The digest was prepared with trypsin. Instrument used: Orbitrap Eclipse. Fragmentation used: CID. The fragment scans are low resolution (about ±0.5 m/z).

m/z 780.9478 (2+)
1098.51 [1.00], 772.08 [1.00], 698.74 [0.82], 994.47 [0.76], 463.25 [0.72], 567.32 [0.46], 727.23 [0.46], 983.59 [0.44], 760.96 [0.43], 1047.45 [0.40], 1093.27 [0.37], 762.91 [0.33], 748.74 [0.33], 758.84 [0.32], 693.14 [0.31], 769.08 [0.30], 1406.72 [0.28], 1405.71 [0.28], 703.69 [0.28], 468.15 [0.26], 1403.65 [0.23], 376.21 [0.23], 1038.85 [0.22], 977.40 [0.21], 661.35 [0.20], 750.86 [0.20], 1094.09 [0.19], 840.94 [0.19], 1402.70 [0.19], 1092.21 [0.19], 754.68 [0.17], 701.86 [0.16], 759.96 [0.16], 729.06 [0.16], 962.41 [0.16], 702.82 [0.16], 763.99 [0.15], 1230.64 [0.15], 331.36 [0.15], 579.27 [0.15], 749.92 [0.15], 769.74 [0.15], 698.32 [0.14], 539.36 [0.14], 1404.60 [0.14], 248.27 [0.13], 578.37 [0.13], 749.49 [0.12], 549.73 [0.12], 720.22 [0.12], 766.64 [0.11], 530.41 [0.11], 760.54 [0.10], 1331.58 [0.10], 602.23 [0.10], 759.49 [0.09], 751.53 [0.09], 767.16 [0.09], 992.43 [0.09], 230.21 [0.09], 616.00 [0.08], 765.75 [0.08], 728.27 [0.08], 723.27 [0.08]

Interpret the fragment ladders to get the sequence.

The precursor appears at m/z 780.9478 with charge 2+; its neutral mass is 1559.881 Da.

y series (read from the C-terminus; start 19.018, water plus a proton):
y1 376.21: +357.19 = K(+229.16)
y2 463.25: +87.04 = S
y3 578.37: +115.12 = D
y(n) 994.47: +416.10 = residues not identified by this step
y(n) 1230.64: +236.17 = possibly H + V
Mass difference, last y ion to MH+: 330.25 = T with the terminal +229.16

The b-ion series, read from the N-terminus, with a start of 1.007 (one proton):
b2 468.15: +467.14 = possibly H + T, after taking off the terminal +229.16
b3 567.32: +99.17 = V
b(n) 983.59: +416.27 = residues not identified by this step
b(n) 1098.51: +114.92 = D
Subtracting water and the last b ion from MH+: 444.37 = possibly K(+229.16) + S

The complement of y 1230.64 lies 136.89 from b 468.15: H

These steps get as far as (+229.16)-THV[416.27 Da]DSK(+229.16), leaving the gaps open.

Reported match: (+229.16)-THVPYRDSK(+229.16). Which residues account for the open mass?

The gap of 416.27 is PYR, calculated 416.217.
Total: 1559.883 Da calculated, 1559.881 Da from the precursor.

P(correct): 99%
Assignments: 1098.51 (b7) | 772.08 (parent-H2O^2) | 994.47 (y6) | 463.25 (y2) | 567.32 (b3) | 983.59 (b6) | 468.15 (b2) | 376.21 (y1) | 1230.64 (y8) | 539.36 (a3) | 578.37 (y3) | 549.73 (b7^2) | 616.00 (y8^2)